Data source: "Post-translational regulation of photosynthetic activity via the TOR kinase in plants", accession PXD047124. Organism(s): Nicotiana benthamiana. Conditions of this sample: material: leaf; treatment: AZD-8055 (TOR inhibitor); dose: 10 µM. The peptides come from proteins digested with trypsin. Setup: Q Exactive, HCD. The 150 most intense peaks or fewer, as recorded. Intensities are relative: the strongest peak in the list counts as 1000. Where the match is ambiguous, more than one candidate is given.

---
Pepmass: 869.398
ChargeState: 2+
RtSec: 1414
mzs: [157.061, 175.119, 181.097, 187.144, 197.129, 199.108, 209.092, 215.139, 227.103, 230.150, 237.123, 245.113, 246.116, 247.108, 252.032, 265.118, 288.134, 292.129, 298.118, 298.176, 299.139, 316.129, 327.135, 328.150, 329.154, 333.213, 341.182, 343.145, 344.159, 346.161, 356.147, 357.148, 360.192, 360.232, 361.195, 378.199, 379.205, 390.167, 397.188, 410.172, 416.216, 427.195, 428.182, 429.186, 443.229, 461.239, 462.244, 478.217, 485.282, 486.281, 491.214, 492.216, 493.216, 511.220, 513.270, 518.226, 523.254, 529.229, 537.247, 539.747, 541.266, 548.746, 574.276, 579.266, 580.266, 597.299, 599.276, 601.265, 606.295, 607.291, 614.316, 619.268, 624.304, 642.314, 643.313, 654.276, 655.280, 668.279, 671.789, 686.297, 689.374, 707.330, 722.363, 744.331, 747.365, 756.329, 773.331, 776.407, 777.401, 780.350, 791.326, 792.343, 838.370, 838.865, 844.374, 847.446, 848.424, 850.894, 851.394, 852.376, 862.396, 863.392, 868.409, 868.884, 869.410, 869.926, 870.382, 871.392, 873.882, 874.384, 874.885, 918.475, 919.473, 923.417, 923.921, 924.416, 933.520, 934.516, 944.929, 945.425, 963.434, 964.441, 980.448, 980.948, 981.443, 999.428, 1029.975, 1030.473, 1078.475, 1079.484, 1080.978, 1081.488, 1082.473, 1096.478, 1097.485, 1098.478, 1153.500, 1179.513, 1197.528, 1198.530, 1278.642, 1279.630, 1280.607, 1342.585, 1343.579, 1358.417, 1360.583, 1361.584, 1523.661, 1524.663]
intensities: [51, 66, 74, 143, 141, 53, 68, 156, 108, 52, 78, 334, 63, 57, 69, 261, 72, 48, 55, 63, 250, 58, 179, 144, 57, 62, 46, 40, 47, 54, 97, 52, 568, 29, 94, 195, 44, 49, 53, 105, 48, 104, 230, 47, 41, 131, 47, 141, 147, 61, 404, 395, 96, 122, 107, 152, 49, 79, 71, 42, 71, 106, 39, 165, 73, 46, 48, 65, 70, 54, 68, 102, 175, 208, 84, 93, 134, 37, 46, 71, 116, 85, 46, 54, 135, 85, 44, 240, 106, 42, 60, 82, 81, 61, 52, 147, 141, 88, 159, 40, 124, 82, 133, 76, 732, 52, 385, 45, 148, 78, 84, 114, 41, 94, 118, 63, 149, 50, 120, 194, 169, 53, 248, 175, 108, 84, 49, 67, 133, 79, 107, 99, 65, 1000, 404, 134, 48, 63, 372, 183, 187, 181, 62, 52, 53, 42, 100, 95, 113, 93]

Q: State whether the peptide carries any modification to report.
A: No, none to report.

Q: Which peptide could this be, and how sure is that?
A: LTYYTPEYQTKDTD (near certain)

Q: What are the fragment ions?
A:
mz,ion
478.217,y4
579.266,y5
707.330,y6
999.428,y8
1096.478,y9
548.746,y9(2+)
1197.528,y10
599.276,y10(2+)
1360.583,y11
1523.661,y12
215.139,b2
378.199,b3
541.266,b4
642.314,b5
852.376,y7-H2O
491.214,y8-H2O(2+)
1078.475,y9-H2O
539.747,y9-H2O(2+)
1179.513,y10-H2O
1342.585,y11-H2O
1343.579,y11-NH3
671.789,y11-H2O(2+)
197.129,b2-H2O
360.192,b3-H2O
523.254,b4-H2O
624.304,b5-H2O
187.144,a2
513.270,a4
614.316,a5
328.150,int(TPE)
390.167,int(PEY)
410.172,int(TYY-H2O)
428.182,int(TYY)
518.226,int(PEYQ)
529.229,int(TYYT)
619.268,int(PEYQT)
747.365,int(PEYQTK)
329.154,int(TPE) iso1
361.195,b3-H2O iso1
379.205,b3 iso1
429.186,int(TYY) iso1
580.266,y5 iso1
643.313,b5 iso1
1079.484,y9-H2O iso1
1097.485,y9 iso1
1198.530,y10 iso1
1361.584,y11 iso1
1524.663,y12 iso1